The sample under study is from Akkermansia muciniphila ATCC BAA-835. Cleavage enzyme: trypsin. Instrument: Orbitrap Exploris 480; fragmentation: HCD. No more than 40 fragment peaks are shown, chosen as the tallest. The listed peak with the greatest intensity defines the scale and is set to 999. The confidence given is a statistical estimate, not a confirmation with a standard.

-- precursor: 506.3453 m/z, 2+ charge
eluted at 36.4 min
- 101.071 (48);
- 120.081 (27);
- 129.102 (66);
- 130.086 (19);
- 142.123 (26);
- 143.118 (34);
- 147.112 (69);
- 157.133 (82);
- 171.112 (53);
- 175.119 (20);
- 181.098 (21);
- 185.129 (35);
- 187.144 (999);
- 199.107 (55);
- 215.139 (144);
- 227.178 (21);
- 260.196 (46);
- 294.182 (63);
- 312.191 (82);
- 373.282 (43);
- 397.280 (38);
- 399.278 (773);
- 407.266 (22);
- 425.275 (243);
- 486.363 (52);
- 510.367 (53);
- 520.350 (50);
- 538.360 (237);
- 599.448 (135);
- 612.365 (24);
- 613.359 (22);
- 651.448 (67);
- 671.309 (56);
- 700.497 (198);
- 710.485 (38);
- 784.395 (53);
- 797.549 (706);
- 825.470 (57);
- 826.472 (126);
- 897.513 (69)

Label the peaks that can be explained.
147.11 y1, 260.20 y2, 373.28 y3, 486.36 y4, 599.45 y5, 700.50 y6, 797.55 y7, 399.28 y7++, 215.14 b2, 312.19 b3, 129.10 y1-H2O, 130.09 y1-NH3, 294.18 b3-H2O, 187.14 a2, 171.11 int(PT-CO), 181.10 int(PT-H2O), 199.11 int(PT), 425.28 int(IPTL), 538.36 int(PTLLI), 651.45 int(PTLLII)

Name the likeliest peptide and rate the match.
* TIPTLLIIK, 99%

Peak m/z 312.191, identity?
Peak m/z 312.191 -> b3: the first 3 residues (TIP), charge 1+.